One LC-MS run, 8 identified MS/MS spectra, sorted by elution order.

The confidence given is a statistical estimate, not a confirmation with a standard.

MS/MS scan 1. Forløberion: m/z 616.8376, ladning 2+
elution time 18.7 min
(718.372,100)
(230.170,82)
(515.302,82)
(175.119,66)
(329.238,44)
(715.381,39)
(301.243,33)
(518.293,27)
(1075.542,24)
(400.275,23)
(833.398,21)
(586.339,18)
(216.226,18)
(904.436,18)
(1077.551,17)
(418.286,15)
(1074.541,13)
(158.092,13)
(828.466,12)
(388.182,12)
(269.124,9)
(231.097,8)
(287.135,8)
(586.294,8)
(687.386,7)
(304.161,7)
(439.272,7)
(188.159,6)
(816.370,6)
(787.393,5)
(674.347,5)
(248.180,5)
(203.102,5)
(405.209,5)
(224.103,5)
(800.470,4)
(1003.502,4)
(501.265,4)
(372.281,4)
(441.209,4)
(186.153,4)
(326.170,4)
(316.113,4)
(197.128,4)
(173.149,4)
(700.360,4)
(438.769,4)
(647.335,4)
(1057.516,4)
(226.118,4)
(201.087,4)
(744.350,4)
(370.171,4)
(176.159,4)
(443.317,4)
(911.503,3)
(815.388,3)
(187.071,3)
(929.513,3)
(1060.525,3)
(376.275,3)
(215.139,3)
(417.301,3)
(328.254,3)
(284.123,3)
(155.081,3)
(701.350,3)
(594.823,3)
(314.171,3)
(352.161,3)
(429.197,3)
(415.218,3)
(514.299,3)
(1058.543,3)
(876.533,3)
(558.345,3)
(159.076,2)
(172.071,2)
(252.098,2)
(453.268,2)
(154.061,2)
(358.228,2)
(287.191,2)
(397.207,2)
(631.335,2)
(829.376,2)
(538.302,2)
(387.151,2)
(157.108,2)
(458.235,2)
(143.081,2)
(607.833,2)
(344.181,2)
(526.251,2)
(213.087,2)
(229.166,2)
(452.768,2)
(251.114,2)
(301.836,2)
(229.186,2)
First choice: [TMT6plex]-VAN[Deamidated]AELTER
Chance of being right: 99%
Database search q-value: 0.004
Peak labels:
y6 718.372
cleaved tag 230.170
b3 515.302
y1 175.119
b1 329.238
b5 715.381
a1 301.243
y4 518.293
b2 400.275
y7 833.398
b4 586.339
y8 904.436
y1-NH3 158.092
b6 828.466
y3-NH3 388.182
TE internal 231.097
y2-NH3 287.135
a5 687.386
y2 304.161
y7-NH3 816.370
TE-CO internal 203.102
y3 405.209
a6 800.470
y4-NH3 501.265
a2 372.281
ELT-H2O internal 326.170
N[Deamidated]AE internal 316.113
LT-H2O internal 197.128
y6-H2O 700.360
y5 647.335
AE internal 201.087
b7-H2O 911.503
y7-H2O 815.388
AN[Deamidated] internal 187.071
b7 929.513
LT internal 215.139
y6-NH3 701.350
AEL internal 314.171
N[Deamidated]AEL internal 429.197
AELT internal 415.218
a4 558.345
AN[Deamidated]-CO internal 159.076
AN[Deamidated]AE internal 387.151
y1-H2O 157.108
parent-H2O++ 607.833
ELT internal 344.181
TE-H2O internal 213.087

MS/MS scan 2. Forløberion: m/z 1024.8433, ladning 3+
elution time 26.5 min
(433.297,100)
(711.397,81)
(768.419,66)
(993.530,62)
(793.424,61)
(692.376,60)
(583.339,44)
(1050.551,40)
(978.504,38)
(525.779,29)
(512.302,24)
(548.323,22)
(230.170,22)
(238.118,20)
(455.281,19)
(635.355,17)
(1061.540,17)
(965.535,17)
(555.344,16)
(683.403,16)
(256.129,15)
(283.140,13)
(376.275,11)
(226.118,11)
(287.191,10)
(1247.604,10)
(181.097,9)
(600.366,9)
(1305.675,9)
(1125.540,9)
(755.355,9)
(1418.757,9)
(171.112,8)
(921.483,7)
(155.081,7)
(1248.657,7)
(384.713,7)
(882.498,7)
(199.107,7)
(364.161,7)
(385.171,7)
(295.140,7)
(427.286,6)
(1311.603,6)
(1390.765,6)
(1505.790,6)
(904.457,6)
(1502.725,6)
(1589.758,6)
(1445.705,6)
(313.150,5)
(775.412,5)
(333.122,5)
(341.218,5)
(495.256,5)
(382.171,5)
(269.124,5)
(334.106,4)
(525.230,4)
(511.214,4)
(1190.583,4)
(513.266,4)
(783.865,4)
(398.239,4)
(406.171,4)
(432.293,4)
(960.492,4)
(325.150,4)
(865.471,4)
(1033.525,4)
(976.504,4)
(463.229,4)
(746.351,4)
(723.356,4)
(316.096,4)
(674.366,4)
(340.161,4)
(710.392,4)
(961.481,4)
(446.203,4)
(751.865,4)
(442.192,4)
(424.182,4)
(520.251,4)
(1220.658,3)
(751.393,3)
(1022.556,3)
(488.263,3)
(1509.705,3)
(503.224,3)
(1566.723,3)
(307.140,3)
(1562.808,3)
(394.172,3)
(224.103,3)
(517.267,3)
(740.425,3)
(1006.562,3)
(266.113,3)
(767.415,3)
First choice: [TMT6plex]-GPAGAQGPQGPTGLSGPTGEM[Oxidation]GQTGSDGK[TMT6plex] at M+1
Chance of being right: 99%
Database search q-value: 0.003
Peak labels:
y2 433.297
b6 711.397
b7 768.419
b9 993.530
y6 793.424
y5 692.376
b5 583.339
b10 1050.551
y8 978.504
b4 512.302
y3 548.323
cleaved tag 230.170
GPT-H2O internal 238.118
b3 455.281
y4 635.355
y9-CH4SO 1061.540
a9 965.535
a5 555.344
a6 683.403
GPT internal 256.129
QGP internal 283.140
y1 376.275
PQ internal 226.118
b1 287.191
y11-CH4SO 1247.604
PT-H2O internal 181.097
b13 1305.675
y9 1125.540
y13++ 755.355
b14 1418.757
GL internal 171.112
y7 921.483
GP internal 155.081
b12 1248.657
PT internal 199.107
PTGE internal 385.171
a3 427.286
y11 1311.603
a14 1390.765
b15 1505.790
y7-NH3 904.457
y14-CH4SO 1502.725
y15-CH4SO 1589.758
y13-CH4SO 1445.705
GPTG internal 313.150
y6-H2O 775.412
M[Oxidation]GQ internal 333.122
GEM[Oxidation] internal 334.106
y10-CH4SO 1190.583
PTGLSG internal 513.266
y14++ 783.865
y8-H2O 960.492
b8 865.471
b10-NH3 1033.525
b9-NH3 976.504
y13-H2O++ 746.351
y13-CH4SO++ 723.356
GEM[Oxidation]-H2O internal 316.096
y5-H2O 674.366
GPQG internal 340.161
y8-NH3 961.481
y14-CH4SO++ 751.865
a12 1220.658
b7-NH3 751.393
a10 1022.556
y13 1509.705
y14 1566.723
b16 1562.808
a7 740.425

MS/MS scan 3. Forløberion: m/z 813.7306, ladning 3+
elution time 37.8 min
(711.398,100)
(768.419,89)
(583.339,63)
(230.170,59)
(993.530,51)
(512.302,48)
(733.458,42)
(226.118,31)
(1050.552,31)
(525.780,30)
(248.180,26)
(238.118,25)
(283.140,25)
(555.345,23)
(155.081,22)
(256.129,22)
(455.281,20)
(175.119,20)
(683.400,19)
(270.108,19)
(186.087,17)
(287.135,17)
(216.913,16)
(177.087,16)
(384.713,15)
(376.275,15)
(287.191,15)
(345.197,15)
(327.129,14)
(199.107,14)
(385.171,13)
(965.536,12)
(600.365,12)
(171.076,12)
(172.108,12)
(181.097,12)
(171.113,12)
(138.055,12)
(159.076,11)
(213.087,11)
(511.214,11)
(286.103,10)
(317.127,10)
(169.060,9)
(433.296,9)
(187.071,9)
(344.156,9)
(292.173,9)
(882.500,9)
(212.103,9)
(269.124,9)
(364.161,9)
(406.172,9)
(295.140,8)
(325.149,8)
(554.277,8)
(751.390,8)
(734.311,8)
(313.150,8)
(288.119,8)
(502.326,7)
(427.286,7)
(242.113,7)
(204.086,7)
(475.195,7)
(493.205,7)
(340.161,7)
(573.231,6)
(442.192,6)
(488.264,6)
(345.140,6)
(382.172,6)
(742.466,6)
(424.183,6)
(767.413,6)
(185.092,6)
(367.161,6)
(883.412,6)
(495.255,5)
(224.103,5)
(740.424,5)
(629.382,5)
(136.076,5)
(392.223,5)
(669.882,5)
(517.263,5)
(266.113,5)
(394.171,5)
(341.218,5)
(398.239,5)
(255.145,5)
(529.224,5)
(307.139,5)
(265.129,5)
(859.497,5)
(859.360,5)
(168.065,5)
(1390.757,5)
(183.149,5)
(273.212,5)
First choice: [TMT6plex]-GPAGAQGPQGPTGLSGPTGEMGQTG
Chance of being right: 90%
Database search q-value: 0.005
Peak labels:
b6 711.398
b7 768.419
b5 583.339
cleaved tag 230.170
b9 993.530
b4 512.302
PAG internal 226.118
b10 1050.552
GPT-H2O internal 238.118
QGP internal 283.140
a5 555.345
GPT internal 256.129
b3 455.281
a6 683.400
y3-H2O 287.135
y2 177.087
b1 287.191
PTGE internal 385.171
a9 965.536
y2-H2O 159.076
MGQ internal 317.127
y4-H2O 344.156
b7-NH3 751.390
GPTG internal 313.150
y3-NH3 288.119
a3 427.286
SGP internal 242.113
y5-H2O 475.195
y5 493.205
GPQG internal 340.161
PTGEMG internal 573.231
y4-NH3 345.140
SGP-H2O internal 224.103
a7 740.424
y9-H2O 859.360

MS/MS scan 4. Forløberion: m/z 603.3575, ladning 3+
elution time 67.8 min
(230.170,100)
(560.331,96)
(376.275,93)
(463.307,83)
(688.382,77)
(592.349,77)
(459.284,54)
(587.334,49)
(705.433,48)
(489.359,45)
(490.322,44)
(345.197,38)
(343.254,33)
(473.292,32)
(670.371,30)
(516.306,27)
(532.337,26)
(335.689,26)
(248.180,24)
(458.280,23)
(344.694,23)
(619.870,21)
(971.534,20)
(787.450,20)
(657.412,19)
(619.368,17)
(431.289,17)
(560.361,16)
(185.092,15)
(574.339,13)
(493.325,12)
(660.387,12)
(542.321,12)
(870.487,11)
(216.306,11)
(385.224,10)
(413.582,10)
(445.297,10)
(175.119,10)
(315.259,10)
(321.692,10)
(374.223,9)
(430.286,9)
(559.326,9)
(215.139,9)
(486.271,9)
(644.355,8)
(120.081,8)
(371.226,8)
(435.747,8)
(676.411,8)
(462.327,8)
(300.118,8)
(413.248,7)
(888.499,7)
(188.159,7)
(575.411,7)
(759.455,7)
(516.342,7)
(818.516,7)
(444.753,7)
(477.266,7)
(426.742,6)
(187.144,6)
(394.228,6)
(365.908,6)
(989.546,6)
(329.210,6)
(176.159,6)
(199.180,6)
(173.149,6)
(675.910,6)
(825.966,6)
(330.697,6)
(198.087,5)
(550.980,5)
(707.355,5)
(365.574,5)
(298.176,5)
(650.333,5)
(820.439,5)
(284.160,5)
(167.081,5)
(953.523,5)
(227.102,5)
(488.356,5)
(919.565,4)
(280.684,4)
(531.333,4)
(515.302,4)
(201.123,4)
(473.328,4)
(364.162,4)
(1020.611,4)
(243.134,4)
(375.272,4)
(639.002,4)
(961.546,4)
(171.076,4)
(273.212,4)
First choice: [TMT6plex]-SGVNTVTTLIESK[TMT6plex] at M+1
Chance of being right: 99%
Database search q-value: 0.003
Peak labels:
cleaved tag 230.170
y1 376.275
y2 463.307
b5 688.382
y3 592.349
b4 587.334
y4 705.433
b3 473.292
b5-H2O 670.371
b8-H2O 971.534
b6 787.450
y3-H2O 574.339
a5 660.387
b7-H2O 870.487
a3 445.297
b2 374.223
b7 888.499
a6 759.455
y5 818.516
b8 989.546
y6 919.565
y7 1020.611
a8 961.546

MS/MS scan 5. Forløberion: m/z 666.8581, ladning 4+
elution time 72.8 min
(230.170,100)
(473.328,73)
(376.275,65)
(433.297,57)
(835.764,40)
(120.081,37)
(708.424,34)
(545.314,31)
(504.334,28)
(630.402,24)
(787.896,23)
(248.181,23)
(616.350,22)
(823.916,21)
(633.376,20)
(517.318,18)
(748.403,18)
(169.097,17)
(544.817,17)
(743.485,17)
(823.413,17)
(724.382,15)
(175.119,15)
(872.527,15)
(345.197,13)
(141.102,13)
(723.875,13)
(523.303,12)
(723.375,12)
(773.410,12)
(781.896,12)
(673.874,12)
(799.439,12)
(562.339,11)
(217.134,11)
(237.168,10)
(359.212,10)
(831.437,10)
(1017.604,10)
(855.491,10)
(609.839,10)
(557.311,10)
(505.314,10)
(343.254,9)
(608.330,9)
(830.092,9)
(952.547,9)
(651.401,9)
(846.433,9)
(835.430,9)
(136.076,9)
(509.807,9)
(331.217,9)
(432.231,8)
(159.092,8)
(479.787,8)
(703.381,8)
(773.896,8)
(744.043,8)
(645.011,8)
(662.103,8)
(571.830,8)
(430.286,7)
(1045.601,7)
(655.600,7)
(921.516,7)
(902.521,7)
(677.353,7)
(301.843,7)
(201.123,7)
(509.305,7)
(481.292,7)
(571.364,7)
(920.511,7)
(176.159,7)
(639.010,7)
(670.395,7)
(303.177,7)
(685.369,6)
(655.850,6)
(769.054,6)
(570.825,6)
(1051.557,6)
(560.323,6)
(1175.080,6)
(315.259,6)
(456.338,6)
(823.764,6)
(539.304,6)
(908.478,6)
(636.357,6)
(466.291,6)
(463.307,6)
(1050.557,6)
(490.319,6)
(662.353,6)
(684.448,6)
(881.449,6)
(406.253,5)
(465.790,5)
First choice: [TMT6plex]-DSLASQLRDTEEALRDAEGK[TMT6plex] at M+2
Chance of being right: 99%
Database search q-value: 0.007
Peak labels:
cleaved tag 230.170
y1 376.275
y2 433.297
b3 545.314
b12++ 787.896
b4 616.350
b13++ isotope 823.916
y4 633.376
a3 517.318
y5 748.403
y8++ 544.817
b13++ 823.413
y11++ 724.382
b1 345.197
b11++ isotope 723.875
b11++ 723.375
y19+++ 773.410
y12++ 781.896
y3 562.339
b6 831.437
b9++ 608.330
b2 432.231
b5 703.381
b18+++ 744.043
parent-NH3++++ 662.103
b16+++ 677.353
b15+++ 639.010
b5-H2O 685.369
y17-H2O++ 1050.557
parent-NH3++++ isotope 662.353

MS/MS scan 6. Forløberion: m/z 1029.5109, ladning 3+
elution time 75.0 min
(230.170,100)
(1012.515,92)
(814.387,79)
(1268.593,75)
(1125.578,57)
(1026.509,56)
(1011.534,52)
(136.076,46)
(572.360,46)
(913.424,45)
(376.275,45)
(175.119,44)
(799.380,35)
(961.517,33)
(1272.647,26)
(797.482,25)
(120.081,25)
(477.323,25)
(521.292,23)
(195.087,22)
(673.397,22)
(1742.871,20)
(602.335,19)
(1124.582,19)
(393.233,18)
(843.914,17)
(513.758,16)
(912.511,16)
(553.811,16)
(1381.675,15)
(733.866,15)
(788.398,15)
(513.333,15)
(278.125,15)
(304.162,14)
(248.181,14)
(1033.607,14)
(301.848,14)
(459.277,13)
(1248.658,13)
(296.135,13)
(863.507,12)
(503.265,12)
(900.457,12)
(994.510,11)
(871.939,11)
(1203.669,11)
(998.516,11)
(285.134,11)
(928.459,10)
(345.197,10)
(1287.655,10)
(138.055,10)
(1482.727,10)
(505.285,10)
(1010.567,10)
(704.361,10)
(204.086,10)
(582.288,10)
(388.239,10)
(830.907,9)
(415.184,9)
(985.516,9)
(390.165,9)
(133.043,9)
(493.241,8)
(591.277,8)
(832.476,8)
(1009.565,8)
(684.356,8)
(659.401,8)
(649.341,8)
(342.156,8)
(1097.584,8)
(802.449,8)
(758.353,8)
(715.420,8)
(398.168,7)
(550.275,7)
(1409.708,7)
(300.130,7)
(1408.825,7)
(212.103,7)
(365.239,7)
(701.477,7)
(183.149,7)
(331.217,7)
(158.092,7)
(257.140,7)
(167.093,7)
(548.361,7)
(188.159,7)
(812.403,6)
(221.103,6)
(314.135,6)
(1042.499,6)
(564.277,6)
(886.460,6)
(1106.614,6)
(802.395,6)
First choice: [TMT6plex]-YQYDNLVFHGHTIPELDHMLEER at M+1
Chance of being right: 99%
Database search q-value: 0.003
Peak labels:
cleaved tag 230.170
y6 814.387
y10 1268.593
b7 1125.578
b6 1026.509
Imm-Y 136.076
b5 913.424
y1 175.119
b4 799.380
b8 1272.647
Imm-F 120.081
b2 521.292
b1 393.233
b12-H2O++ 843.914
y11 1381.675
b10++ 733.866
GHT-H2O internal 278.125
y2 304.162
GHT internal 296.135
b13-H2O++ 900.457
a6 998.516
y12 1482.727
b3 684.356
FHG internal 342.156
a7 1097.584
b9 1409.708
a1 365.239
y1-NH3 158.092
y8 1042.499
b11++ 802.395

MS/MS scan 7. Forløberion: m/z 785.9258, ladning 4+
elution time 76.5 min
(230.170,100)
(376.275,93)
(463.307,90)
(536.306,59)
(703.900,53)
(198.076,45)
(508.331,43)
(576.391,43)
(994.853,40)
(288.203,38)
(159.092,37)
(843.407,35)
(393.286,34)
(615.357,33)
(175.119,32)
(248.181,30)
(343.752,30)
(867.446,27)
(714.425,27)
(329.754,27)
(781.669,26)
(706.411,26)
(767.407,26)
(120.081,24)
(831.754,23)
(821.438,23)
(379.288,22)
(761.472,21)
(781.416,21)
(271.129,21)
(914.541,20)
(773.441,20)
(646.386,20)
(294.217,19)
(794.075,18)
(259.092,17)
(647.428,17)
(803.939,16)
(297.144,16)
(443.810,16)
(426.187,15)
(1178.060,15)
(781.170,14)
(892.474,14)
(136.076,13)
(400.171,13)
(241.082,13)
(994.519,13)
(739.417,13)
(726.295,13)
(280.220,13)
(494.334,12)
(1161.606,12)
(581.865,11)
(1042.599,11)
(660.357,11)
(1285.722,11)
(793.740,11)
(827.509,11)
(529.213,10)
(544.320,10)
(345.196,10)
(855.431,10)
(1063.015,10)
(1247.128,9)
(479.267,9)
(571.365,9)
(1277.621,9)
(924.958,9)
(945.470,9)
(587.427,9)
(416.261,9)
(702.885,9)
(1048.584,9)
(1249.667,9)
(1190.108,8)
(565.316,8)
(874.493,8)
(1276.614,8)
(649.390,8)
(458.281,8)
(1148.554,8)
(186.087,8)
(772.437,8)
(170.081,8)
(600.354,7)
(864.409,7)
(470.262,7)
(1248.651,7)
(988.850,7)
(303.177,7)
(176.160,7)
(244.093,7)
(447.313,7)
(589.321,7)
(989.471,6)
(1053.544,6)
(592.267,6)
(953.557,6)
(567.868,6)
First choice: [TMT6plex]-K[TMT6plex]VVTEFEDAEERAESAENALSK[TMT6plex] at M+1
Chance of being right: 99%
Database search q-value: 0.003
Peak labels:
cleaved tag 230.170
y1 376.275
y2 463.307
b8++ 703.900
b5++ 508.331
y3 576.391
b3++ 393.286
b2++ 343.752
y14++ 867.446
parent-NH3++++ isotope 781.669
y12++ 767.407
Imm-F 120.081
b18+++ 831.754
y5 761.472
parent-NH3++++ 781.416
b7++ 646.386
b1++ 294.217
b17+++ isotope 794.075
EE internal 259.092
y4 647.428
b10++ 803.939
b4++ 443.810
y19++ 1178.060
parent-H2O++++ 781.170
EE-H2O internal 241.082
b9++ 739.417
b6++ 581.865
b17+++ 793.740
b19+++ 855.431
y17++ 1063.015
b18++ 1247.128
y15++ 924.958
b1 587.427
y11++ 702.885
y8 1048.584
b17++ 1190.108
NA internal 186.087
y10 1248.651
EN internal 244.093
y9++ 589.321

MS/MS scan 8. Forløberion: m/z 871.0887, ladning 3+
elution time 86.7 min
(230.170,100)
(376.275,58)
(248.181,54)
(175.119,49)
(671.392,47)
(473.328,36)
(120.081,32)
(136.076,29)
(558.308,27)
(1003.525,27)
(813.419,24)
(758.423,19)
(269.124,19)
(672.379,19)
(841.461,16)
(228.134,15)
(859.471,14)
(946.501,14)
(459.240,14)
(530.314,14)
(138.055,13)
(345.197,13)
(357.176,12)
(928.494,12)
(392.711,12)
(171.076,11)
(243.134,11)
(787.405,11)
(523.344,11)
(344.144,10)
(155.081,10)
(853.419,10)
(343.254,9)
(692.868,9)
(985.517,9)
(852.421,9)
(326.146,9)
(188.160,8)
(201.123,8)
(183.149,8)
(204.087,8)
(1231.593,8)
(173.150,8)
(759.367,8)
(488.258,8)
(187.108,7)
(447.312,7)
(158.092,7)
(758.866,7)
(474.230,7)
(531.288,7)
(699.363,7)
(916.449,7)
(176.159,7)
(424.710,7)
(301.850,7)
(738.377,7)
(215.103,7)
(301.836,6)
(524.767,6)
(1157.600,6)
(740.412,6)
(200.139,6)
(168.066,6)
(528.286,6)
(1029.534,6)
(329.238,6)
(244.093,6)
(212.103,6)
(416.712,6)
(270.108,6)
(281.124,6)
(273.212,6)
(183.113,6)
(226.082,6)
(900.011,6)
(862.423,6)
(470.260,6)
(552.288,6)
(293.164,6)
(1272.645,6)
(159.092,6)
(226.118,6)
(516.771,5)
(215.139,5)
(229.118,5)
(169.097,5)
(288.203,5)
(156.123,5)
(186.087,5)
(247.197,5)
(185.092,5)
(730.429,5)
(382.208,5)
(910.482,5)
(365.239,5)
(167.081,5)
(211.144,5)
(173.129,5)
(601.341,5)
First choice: [TMT6plex]-RMEADISAM[Oxidation]QSDLEDAINAQR at M+2
Chance of being right: 85%
Peak labels:
cleaved tag 230.170
y1 175.119
y6 672.379
y7 787.405
y11 1231.593
y4 488.258
y1-NH3 158.092
y8 916.449
y9 1029.534
b5++ 416.712
b8++ 552.288
b7++ 516.771
y5 601.341

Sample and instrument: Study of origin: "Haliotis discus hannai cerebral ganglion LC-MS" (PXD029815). Sample origin: Haliotis discus hannai. The study asks why abalone movement behaviour differs between day and night. Cerebral ganglia of Haliotis discus hannai were collected at midnight (group D) and noon (group L) and compared by TMT quantitative proteomics; the labelled peptide mix was fractionated into 10 fractions, each run once. Protease used: trypsin. The instrument in this experiment was LTQ FT; ions were fragmented by HCD.